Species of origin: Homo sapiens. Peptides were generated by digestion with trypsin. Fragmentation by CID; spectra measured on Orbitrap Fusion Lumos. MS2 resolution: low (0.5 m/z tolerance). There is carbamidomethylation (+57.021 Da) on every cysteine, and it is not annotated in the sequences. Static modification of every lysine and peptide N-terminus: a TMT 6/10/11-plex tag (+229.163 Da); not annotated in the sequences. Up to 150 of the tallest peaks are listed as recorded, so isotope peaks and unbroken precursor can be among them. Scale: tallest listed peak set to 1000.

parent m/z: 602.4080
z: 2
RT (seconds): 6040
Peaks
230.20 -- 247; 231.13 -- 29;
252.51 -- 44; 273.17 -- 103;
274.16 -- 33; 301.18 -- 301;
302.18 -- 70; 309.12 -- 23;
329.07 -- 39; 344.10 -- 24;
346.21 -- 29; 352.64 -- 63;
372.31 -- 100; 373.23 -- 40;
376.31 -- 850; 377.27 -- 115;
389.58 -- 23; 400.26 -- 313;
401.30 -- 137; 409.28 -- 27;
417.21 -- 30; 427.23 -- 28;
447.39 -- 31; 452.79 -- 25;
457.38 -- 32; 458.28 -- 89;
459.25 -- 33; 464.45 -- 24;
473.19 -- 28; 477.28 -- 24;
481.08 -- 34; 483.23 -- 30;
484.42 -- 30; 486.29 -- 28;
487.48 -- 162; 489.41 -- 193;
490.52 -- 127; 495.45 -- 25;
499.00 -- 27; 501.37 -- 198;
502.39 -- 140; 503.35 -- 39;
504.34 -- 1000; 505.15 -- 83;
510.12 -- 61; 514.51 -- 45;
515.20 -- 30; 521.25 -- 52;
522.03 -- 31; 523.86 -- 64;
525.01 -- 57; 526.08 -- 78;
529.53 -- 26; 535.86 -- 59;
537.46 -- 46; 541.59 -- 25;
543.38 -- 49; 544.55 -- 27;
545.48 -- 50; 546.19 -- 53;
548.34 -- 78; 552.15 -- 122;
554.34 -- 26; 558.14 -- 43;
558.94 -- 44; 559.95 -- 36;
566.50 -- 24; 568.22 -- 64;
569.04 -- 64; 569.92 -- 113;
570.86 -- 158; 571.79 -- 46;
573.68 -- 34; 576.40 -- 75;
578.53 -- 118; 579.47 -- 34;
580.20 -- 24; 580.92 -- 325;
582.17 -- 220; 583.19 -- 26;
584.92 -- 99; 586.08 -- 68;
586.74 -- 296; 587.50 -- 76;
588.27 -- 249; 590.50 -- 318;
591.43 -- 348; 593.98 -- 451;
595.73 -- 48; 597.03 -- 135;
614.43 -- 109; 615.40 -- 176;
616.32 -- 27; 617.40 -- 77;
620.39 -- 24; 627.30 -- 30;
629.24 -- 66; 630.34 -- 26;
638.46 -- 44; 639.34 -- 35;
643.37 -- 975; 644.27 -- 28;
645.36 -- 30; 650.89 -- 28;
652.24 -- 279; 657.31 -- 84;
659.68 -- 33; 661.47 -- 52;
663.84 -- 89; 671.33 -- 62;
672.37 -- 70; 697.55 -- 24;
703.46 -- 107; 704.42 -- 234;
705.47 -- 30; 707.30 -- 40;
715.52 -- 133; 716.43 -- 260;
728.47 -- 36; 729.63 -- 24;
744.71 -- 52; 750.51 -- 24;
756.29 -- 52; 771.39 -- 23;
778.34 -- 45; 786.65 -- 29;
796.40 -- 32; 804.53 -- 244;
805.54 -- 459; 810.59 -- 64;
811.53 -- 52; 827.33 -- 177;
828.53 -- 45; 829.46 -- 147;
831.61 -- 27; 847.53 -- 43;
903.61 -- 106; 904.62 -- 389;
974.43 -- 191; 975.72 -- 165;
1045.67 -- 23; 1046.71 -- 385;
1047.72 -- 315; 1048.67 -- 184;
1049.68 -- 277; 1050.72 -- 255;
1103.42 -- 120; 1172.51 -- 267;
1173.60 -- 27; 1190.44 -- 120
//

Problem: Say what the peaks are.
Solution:
376.31,y1
489.41,y2
590.50,y3
703.46,y4
804.53,y5
903.61,y6
301.18,b1
400.26,b2
501.37,b3
614.43,b4
715.52,b5
483.23,b3-18
697.55,b5-18
810.59,b6-18
273.17,a1
372.31,a2
377.27,y1 iso1

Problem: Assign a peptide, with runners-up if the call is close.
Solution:
1. AVTITLK | near certain, 99%

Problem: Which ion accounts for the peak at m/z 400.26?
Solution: mz=400.26; ion=b2; description=the first 2 residues (AV), charge 1+

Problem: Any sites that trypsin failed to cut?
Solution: There are none.

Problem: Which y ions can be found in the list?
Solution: y1, y2, y3, y4, y5 and y6.